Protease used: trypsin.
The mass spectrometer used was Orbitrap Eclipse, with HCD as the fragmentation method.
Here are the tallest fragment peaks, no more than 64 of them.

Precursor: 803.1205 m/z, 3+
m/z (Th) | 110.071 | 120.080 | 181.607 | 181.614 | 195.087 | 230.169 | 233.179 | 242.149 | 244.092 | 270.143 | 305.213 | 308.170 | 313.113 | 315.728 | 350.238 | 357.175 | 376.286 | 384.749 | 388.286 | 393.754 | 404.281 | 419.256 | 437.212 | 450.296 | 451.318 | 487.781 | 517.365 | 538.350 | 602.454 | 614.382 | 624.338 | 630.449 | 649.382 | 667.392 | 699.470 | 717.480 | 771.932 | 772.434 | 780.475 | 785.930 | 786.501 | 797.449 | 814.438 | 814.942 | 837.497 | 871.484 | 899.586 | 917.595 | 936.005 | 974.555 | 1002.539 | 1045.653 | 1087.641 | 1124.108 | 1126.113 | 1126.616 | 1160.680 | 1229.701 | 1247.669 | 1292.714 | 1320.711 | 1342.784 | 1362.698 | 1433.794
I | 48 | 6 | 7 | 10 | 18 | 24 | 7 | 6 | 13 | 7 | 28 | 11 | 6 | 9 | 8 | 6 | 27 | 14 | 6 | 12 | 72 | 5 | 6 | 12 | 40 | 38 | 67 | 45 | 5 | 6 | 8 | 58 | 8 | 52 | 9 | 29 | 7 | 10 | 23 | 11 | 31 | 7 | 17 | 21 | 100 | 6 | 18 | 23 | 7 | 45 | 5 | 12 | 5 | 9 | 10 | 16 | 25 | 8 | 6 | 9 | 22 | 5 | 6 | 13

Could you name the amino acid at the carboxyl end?
Residue: lysine (K).

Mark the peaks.
y1 (451.318), y2 (538.350), y3 (667.392), y4 (780.475), y5 (837.497), y5 2+ (419.256), y6 (974.555), y6 2+ (487.781), y7 (1087.641), y8 (1247.669), y8 2+ (624.338), y9 (1362.698), y15 2+ (1002.539), b1 (404.281), b2 (517.365), b3 (630.449), b4 (717.480), b6 (917.595), b7 (1045.653), b8 (1160.680), b9 (1320.711), b10 (1433.794), b11 2+ (785.930), b12 2+ (814.438), y3-H2O (649.382), b4-H2O (699.470), b5-H2O (786.501), b6-H2O (899.586), a1 (376.286), a3 (602.454), a9 (1292.714), prec-NH3 3+ (797.449), HG internal (195.087), LQ internal (242.149), QD internal (244.092), LHG internal (308.170), LQD internal (357.175), HGIE internal (437.212), H immonium (110.071), tag ion (305.213), b12 2+ 13C (814.942)

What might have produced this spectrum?
[+304.2071]-VLISSLQDC[+57.0215]LHGIESK[+304.2071], confident, 99%

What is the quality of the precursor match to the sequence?
The calculated m/z comes out at 803.1219, for an error of -1.7 ppm.

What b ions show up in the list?
b1, b2, b3, b4, b6, b7, b8, b9, b10, b11 and b12.

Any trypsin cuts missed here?
No, none.